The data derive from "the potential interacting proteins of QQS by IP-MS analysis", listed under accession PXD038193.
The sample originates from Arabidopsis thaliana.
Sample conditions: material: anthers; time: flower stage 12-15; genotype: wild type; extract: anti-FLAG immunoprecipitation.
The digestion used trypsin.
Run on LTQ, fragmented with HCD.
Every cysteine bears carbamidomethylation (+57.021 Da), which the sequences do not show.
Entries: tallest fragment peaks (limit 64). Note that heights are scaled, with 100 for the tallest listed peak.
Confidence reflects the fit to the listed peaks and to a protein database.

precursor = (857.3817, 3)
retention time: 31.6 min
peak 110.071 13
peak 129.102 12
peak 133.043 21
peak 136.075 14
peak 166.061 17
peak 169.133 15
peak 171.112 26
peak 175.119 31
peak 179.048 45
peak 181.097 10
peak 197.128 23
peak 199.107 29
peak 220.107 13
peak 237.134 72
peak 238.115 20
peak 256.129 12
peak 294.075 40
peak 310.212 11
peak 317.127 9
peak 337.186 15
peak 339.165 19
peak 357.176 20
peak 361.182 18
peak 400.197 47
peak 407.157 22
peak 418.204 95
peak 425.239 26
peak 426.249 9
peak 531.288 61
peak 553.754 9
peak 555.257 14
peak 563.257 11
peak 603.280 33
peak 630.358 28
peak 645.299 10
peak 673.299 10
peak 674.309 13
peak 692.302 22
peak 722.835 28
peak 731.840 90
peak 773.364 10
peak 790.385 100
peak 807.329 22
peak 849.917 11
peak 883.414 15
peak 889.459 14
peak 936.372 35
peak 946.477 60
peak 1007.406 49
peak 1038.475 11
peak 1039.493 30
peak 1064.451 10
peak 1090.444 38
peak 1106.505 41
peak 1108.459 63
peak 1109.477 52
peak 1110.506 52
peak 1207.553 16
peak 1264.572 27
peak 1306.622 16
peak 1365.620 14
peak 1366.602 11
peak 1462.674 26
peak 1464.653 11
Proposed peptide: VHYYEDEATPTGTCGVCVLGGER, confident, 99%
PTMs: only the fixed ones
Chemical formula: C108H164N30O39S2
Monoisotopic mass: 2569.1213 Da
Cleavages seen: 20 of 22
Matched peaks: y1 +R at 175.119, y3 +GE at 361.182, y3^2+ at 181.097, y4 +G at 418.204, y5 +L at 531.288, y6 +V at 630.358, y7 +C at 790.385, y8 +V at 889.459, y9 +G at 946.477, y10 +C at 1106.505, y10^2+ at 553.754, y11 +T at 1207.553, y12 +G at 1264.572, y13 +T at 1365.620, y14 +P at 1462.674, y14^2+ at 731.840, b2 +VH at 237.134, b3 +Y at 400.197, b4 +Y at 563.257, b5 +E at 692.302, b6 +D at 807.329, b7 +E at 936.372, b8 +A at 1007.406, b9 +T at 1108.459, y7-NH3 at 773.364, y13-H2O^2+ at 674.309, y14-H2O^2+ at 722.835, b9-H2O at 1090.444, internal LG at 171.112, internal TP at 199.107, internal PTG at 256.129, internal CGV at 317.127, internal TPTG at 357.176, Imm-H at 110.071, Imm-C(cam) at 133.043, Imm-Y at 136.075